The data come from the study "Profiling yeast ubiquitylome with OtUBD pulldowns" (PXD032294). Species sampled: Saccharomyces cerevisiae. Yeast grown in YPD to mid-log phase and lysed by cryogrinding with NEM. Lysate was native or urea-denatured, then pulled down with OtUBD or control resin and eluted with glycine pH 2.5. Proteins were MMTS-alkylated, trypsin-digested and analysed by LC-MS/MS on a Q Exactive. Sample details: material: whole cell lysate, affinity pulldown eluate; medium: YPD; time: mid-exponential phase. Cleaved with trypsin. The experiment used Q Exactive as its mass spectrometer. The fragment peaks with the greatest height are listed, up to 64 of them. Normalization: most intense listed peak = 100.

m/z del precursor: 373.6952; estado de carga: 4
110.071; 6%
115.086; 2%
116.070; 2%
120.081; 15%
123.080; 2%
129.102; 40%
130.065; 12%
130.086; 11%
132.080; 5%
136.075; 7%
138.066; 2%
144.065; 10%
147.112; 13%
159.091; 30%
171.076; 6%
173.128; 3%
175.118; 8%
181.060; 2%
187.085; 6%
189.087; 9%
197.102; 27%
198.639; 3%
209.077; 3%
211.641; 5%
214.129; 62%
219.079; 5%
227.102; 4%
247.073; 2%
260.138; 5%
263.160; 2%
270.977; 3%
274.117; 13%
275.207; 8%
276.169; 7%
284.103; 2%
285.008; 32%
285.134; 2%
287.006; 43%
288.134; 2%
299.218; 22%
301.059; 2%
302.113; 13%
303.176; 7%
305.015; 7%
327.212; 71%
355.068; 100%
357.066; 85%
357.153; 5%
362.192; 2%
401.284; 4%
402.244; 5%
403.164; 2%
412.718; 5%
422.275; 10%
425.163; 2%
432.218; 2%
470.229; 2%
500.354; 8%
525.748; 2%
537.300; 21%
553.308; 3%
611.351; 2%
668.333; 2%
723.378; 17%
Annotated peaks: F immonium = 120.081, y1-H2O = 129.102, y1-NH3 = 130.086, y1 = 147.112, W immonium = 159.091, b2-NH3 = 197.102, y3^2 = 211.641, b2 = 214.129, internal PE = 227.102, internal TW-CO = 260.138, internal WD-CO = 274.117, y2 = 275.207, internal FK = 276.169, internal TW = 288.134, a3 = 299.218, internal WD = 302.113, b3 = 327.212, y5^2 = 362.192, y6^2 = 412.718, y3 = 422.275, y7^2 = 470.229, y8-H2O^2 = 525.748, y4 = 537.300, b5 = 553.308, b6 = 668.333, y5 = 723.378
Leading candidate: GRIPEDTWDFKK
Est. probability: 0.99
Could also be: n/a
Modifications: none
Chemical formula: C68H102N18O20
Monoisotopic mass: 1490.7518 Da
Matched intensity: 50%
Backbone bonds with an ion: 9 of 11
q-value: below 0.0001
From protein: Pyruvate dehydrogenase E1 component subunit alpha, mitochondrial (PDA1, P16387)
Position in protein: 402-413
Taxon: Saccharomyces cerevisiae
Order not fixed by the main ion series: G1-R2, P4-E5